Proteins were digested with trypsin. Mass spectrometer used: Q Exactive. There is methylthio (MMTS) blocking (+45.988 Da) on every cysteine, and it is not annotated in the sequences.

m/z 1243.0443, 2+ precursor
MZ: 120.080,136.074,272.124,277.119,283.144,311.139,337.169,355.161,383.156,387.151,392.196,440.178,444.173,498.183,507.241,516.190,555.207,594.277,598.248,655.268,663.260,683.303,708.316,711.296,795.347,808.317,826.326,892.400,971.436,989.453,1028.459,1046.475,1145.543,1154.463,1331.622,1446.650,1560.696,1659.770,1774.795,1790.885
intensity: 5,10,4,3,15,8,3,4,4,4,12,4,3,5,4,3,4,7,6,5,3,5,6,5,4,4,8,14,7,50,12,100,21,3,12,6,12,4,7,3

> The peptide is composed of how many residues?
23 residues.

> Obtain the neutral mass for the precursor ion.
2484.074 Da. Working: subtract the proton mass 1.00728 from the m/z, then multiply by 2.

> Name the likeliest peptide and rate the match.
YFEN[Deamidated]GVDVNDWVGPPSNSDGSTK, very strong

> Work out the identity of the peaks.
  120.080 F immonium
  136.074 Y immonium
  272.124 internal N[Deamidated]GV
  277.119 internal FE
  283.144 a2
  311.139 b2
  387.151 internal N[Deamidated]GVD
  440.178 b3
  444.173 internal DVND
  507.241 y5
  555.207 b4
  594.277 y6
  598.248 internal PPSNSD
  683.303 a6
  708.316 y7
  711.296 b6
  795.347 y8
  808.317 b7-18
  826.326 b7
  892.400 y9
  971.436 y10-18
  989.453 y10
  1028.459 y11-18
  1046.475 y11
  1145.543 y12
  1154.463 b10
  1331.622 y13
  1446.650 y14
  1560.696 y15
  1659.770 y16
  1774.795 y17

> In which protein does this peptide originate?
Alpha-amylase (amy, Q98942), residues 362 to 384; the same sequence is also encoded elsewhere (other genes: 1).

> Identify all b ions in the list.
b2, b3, b4, b6, b7 and b10.

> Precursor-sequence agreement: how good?
The mass error is +0.9 ppm, as the calculated m/z is 1243.0431.